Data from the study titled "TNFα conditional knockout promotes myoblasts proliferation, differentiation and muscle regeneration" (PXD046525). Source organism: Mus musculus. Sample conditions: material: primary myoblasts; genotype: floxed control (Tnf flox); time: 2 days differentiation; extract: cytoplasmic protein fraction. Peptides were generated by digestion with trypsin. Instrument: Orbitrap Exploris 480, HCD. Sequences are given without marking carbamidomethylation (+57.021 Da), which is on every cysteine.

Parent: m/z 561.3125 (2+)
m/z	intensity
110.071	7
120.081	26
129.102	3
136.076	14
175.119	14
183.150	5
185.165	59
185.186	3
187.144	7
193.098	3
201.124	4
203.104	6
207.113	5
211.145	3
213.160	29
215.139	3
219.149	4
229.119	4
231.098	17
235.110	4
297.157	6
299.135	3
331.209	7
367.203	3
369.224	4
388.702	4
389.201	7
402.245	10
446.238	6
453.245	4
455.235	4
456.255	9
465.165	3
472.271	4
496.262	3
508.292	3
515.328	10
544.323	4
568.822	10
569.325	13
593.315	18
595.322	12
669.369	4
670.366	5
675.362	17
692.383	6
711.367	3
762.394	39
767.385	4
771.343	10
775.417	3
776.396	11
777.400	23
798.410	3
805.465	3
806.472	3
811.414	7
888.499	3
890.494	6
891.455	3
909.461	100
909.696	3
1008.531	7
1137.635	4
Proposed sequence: LVFSCLAGVR (very strong, 99%)
Elemental formula: C50H84N14O13S
Stretches of unproven order: G8-V9
Peaks accounted for:
120.081 F immonium
175.119 y1
185.165 a2
207.113 FS-CO internal
213.160 b2
235.110 FS internal
331.209 y3
402.245 y4
455.235 y8++
515.328 y5
675.362 y6
762.394 y7
891.455 y8-H2O
909.461 y8
1008.531 y9
Looks chimeric with: LDGYELPNSLPPHLVPPSHR, 4+, precursor 560.30. Ions: b2 229.119, y4 496.262, y5 593.315, y6 692.383, y7 805.465